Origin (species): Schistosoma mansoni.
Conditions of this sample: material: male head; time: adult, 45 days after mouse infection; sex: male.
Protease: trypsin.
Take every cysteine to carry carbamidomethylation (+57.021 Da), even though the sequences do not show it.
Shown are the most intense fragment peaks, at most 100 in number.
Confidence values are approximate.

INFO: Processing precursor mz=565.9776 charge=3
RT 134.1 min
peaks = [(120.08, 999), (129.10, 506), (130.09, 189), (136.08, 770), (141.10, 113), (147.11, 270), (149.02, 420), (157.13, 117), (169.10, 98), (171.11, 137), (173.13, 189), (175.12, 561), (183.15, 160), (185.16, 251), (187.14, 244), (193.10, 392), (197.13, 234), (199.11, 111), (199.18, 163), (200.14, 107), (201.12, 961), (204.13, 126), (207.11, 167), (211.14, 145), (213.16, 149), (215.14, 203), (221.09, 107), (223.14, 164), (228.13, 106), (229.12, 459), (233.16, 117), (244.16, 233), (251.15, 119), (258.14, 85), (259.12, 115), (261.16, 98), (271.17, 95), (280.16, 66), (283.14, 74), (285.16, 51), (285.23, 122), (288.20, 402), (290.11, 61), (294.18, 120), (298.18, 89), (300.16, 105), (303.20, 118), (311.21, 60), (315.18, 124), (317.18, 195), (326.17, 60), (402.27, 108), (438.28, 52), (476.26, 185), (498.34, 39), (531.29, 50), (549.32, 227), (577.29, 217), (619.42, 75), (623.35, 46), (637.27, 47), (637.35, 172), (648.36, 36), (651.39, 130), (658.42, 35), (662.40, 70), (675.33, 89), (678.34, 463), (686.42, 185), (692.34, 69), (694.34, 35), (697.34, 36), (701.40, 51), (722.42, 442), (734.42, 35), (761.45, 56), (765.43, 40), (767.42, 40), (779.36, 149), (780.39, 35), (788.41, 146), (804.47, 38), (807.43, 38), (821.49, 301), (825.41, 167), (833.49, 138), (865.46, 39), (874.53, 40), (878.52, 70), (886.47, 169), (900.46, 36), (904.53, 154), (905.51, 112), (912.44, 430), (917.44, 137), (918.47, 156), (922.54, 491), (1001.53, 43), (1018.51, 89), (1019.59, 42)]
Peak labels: 175.12 [y1], 251.15 [b2], 271.17 [y2-NH3], 288.20 [y2], 476.26 [y4], 549.32 [b5], 662.40 [b6], 692.34 [y6], 779.36 [y7], 804.47 [b8]
Possible peptides:
1) HLGLQLAAISTDGMLR, probability 90%
Molecular formula: C73H126N22O22S
Calculated monoisotopic mass: 1694.9138 Da
Backbone bonds with an ion: 9 of 15
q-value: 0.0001
Protein match: Nucleoporin seh1 (Sec13-like protein) (G4VQM9)
Organism: Schistosoma mansoni
Measured neutral mass: 1694.911 Da
Residues the ladder does not order: H1-L2, G3-Q5, T11-D12, G13-M14